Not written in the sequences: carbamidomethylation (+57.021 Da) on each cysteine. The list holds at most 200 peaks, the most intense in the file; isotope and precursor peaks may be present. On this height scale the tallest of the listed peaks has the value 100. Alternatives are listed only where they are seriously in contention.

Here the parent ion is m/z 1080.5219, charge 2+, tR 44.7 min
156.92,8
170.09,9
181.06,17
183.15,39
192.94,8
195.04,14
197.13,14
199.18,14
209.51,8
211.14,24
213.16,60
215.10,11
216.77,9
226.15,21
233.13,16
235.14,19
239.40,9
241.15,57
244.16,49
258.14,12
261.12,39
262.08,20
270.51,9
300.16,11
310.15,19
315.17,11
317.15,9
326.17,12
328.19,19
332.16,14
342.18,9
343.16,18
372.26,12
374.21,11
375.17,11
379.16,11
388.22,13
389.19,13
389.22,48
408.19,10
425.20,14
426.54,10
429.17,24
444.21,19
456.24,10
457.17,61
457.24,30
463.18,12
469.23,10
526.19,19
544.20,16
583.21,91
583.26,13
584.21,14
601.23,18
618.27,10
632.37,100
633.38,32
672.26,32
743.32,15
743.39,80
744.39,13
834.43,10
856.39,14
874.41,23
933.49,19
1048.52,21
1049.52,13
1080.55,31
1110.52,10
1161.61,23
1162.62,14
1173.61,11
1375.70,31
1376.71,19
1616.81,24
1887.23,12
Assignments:
b2: 195.04
y2-H2O: 226.15
y2: 244.16
internal-AID: 300.16
internal-IDV: 328.19
y3: 372.26
internal-PYK: 389.22
a4: 429.17
b4: 457.17
internal-SDPY: 463.18
b5-H2O: 526.19
b5: 544.20
b6-H2O: 583.21
b6-H2O 13C: 584.21
b6: 601.23
y5: 632.37
y5 13C: 633.38
b7: 672.26
y7: 834.43
y8: 933.49
y9: 1048.52
y9 13C: 1049.52
y10: 1161.61
y10 13C: 1162.62
y12: 1375.70
y12 13C: 1376.71
Match: GDVYSGAIDVIDVSDPYKPK with a sodium ion in place of a proton (+21.982 Da) (unlocalised), probable, 90%
From protein: LVIVD repeat protein (Fjoh_2960, A5FFN4)
Location: 113-132
Neutral mass: 2159.029 Da

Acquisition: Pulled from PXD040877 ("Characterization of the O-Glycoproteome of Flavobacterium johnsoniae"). In terms of species, the sample is from Flavobacterium johnsoniae UW101. Recorded for this sample: strain: UW101; material: soluble fraction; extract: SDS-PAGE gel bands, trypsin digest. Proteins were digested with trypsin. What were the spectra measured on? Orbitrap Fusion Lumos.